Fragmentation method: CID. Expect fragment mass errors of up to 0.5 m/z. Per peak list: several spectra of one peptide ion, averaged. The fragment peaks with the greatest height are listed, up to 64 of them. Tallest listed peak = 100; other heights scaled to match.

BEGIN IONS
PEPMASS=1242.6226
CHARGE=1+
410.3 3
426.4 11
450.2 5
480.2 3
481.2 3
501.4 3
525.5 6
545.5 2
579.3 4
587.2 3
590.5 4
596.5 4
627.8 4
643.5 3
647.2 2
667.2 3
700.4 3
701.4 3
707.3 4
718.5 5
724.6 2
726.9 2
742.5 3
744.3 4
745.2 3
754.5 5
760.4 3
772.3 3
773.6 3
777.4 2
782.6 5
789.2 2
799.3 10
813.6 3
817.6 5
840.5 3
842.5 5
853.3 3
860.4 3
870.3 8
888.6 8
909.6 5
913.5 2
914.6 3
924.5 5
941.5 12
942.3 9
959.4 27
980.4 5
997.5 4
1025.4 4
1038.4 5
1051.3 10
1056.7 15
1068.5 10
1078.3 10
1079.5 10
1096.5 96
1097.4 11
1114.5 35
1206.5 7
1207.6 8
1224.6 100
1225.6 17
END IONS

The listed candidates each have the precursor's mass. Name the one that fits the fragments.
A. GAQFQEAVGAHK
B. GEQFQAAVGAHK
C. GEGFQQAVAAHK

Which one? C, GEGFQQAVAAHK.

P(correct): 0.99
Ions assigned:
y4	426.4
y10	1056.7
b9	888.6
b11	1096.5
b10-H2O	941.5
p-H2O	1224.6
b11 13C	1097.4